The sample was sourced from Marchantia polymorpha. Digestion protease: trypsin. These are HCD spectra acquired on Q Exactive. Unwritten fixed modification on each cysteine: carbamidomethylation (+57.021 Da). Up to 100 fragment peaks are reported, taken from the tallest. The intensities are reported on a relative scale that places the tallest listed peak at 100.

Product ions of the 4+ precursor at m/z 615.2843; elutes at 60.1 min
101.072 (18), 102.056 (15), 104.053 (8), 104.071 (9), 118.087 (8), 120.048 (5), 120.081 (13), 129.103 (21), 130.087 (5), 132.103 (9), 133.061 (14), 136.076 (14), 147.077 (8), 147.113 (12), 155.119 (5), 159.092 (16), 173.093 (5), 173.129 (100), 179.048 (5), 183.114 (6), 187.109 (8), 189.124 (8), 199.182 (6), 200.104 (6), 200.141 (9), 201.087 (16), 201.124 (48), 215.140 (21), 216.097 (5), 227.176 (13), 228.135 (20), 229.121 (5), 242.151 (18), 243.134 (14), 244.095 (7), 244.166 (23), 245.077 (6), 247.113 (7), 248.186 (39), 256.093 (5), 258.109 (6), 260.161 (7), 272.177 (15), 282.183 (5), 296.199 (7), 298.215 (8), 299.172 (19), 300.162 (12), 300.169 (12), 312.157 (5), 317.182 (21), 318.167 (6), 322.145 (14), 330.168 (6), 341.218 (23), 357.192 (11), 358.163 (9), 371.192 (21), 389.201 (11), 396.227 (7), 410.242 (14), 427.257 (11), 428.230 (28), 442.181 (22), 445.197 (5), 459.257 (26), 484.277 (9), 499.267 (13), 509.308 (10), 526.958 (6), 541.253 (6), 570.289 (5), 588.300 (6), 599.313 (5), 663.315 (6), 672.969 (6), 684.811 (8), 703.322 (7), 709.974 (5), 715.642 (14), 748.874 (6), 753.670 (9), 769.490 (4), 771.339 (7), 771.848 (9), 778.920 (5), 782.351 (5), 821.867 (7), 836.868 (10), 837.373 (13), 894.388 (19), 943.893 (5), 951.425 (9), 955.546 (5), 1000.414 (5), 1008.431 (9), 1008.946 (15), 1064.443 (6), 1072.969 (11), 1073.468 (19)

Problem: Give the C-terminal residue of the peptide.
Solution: K = lysine.

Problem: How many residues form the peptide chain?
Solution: 22 residues long.

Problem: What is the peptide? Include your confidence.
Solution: LSIEDIDMTDRHGNSADEPSQK
Posterior probability: 99%

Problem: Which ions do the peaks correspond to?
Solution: 147.113: y1, 459.257: y4, 588.300: y5, 703.322: y6, 663.315: y12^2, 771.339: y14^2, 836.868: y15^2, 894.388: y16^2, 1008.431: y18^2, 1072.969: y19^2, 715.642: y19^3, 782.351: y21^3, 201.124: b2, 129.103: y1-H2O, 130.087: y1-NH3, 173.093: y3-NH3^2, 570.289: y5-H2O, 1064.443: y19-NH3^2, 183.114: b2-H2O, 296.199: b3-H2O, 173.129: a2, 312.157: SIE-H2O internal, 330.168: SIE internal, 358.163: IED internal, 445.197: SIED internal, 101.072: immonium Q, 102.056: immonium E, 104.053: immonium M, 837.373: y15^2 iso1, 1073.468: y19^2 iso1

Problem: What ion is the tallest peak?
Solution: m/z 173.129 represents a2, namely the first 2 residues (LS), charge 1+, minus CO.

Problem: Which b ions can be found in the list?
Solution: b2.